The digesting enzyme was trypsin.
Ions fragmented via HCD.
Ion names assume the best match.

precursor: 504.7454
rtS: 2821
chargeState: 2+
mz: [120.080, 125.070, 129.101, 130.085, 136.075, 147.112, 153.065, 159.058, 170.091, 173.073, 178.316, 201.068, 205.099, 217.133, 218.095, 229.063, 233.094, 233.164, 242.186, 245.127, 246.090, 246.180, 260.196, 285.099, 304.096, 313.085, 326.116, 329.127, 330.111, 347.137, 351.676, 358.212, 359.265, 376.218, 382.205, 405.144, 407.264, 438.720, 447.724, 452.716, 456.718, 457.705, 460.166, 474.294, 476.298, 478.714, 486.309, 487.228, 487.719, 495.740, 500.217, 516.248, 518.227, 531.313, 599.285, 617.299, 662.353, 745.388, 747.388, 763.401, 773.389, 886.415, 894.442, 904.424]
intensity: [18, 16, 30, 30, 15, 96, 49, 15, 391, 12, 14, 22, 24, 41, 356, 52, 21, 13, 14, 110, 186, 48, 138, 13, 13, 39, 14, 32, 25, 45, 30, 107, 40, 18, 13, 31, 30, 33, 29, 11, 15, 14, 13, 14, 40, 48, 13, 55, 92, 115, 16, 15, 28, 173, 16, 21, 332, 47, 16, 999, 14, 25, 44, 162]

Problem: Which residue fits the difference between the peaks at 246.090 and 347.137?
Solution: The match is threonine (T): gap 101.047, residue mass 101.048.

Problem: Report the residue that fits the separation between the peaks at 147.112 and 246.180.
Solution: Difference 99.068, in line with valine (V) (residue mass 99.068).

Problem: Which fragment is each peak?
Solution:
m/z 147.112: y1 +K
m/z 246.180: y2 +V
m/z 359.265: y3 +I
m/z 474.294: y4 +D
m/z 531.313: y5 +G
m/z 662.353: y6 +M
m/z 763.401: y7 +T
m/z 382.205: y7 2+
m/z 894.442: y8 +M
m/z 447.724: y8 2+
m/z 246.090: b2 +NM
m/z 347.137: b3 +T
m/z 129.101: y1-H2O
m/z 130.085: y1-NH3
m/z 745.388: y7-H2O
m/z 438.720: y8-H2O 2+
m/z 229.063: b2-NH3
m/z 329.127: b3-H2O
m/z 330.111: b3-NH3
m/z 460.166: b4-H2O
m/z 218.095: a2
m/z 495.740: parent-H2O 2+
m/z 205.099: int MT-CO
m/z 233.094: int MT
m/z 304.096: int MGD
m/z 405.144: int TMGD

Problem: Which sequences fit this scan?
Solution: NMTMGDIVK
How sure: high, 99%

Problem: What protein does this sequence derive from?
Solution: branched-chain-amino-acid transaminase (AAT19DRAFT_14610, A0A2T0A8C0, Rhodotorula toruloides), residues 369 to 377 (other genes whose proteins hold it: 2).

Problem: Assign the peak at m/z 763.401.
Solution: Peak m/z 763.401 -> y7: the last 7 residues (TMGDIVK), charge 1+.